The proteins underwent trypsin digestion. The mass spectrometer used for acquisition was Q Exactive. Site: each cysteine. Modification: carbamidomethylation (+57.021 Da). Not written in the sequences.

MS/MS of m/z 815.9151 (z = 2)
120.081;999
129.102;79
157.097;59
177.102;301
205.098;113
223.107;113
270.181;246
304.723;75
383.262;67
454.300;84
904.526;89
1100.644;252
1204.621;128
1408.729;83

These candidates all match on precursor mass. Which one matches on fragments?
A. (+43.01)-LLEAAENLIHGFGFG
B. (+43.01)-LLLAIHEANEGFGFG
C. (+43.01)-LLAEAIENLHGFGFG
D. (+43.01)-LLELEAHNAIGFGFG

B, (+43.01)-LLLAIHEANEGFGFG. Count the b and y ions that match: 5 for A, 8 for B, 5 for C and 5 for D.

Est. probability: 0.85
Fragment ions: imm(F) (120.08); b2 (270.18); b11 (1204.62); y2-H2O (205.10); y2 (223.11); b8 (904.53); b4 (454.30); b13 (1408.73); a1 (129.10); b3 (383.26); b1 (157.10)